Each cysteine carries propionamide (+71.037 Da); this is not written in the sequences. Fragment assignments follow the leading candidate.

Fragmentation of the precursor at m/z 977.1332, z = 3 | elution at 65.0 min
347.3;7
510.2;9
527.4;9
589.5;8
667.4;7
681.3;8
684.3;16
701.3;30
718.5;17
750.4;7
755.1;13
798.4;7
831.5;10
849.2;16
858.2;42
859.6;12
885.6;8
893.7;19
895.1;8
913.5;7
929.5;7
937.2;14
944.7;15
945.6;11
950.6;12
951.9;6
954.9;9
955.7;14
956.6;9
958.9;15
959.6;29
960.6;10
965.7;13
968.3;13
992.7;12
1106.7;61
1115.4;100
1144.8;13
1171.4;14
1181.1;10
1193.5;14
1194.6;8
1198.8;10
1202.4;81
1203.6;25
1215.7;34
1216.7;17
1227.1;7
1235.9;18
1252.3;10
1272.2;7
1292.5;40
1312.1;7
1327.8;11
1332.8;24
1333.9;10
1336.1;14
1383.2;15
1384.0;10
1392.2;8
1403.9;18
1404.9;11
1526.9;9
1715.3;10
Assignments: 347.3 y3+, 527.4 b5+, 589.5 y5+, 684.3 b6-NH3+, 701.3 b6+, 718.5 y6+, 755.1 b14-H2O++, 798.4 b7+, 831.5 y7+, 849.2 y15-H2O++, 858.2 y15++, 893.7 y16++, 929.5 b8+, 950.6 y17++, 959.6 y8+, 960.6 y8+ M+1, 1106.7 b20++, 1115.4 y20++, 1144.8 b10+, 1171.4 b21++, 1202.4 y21++, 1203.6 y10+, 1215.7 b11+, 1216.7 b11+ M+1, 1235.9 b22++, 1292.5 b23++, 1332.8 y11+, 1333.9 y11+ M+1, 1383.2 b25-H2O++, 1392.2 b25++, 1403.9 y12+, 1404.9 y12+ M+1, 1526.9 b14+
Candidate sequences:
  NQNAVCPMTNAPTLAEDEQLEELSIK: 99%
Molecular formula: C122H201N33O46S2
Theoretical neutral mass: 2928.3845 Da
Mass error: -2.3 ppm
Share of listed intensity explained: 71%
Bond coverage: 17 of 25
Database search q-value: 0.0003
Protein match: Aspartate--tRNA ligase (aspS, Q183H4)
Species: Clostridioides difficile
Neutral mass: 2928.378 Da
Order taken from the database: N1-V5, P12-L14, D17-E18, S24-I25

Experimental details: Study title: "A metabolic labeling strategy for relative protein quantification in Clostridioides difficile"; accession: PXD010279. Sample: Clostridioides difficile 630. Cytosolic protein from sonicated cells, 14N sample mixed 1:1 with 15N heavy standard, SDS-PAGE with 10 gel slices, in-gel trypsin digestion, iRT peptides; nanoLC C18 80 min gradient, LTQ Orbitrap Velos Pro, top-20 DDA. Sample details: strain: 630Δerm; material: cells; extract: cytosolic protein fraction; medium: brain heart infusion (BHI) complex medium; time: late exponential phase; internal standard: 15N-labelled cells grown on 15N-CDCM. Enzyme used for proteolysis: trypsin. Fragment spectra were generated by CID and measured on LTQ Orbitrap Velos. The fragment scans are low resolution (about ±0.5 m/z).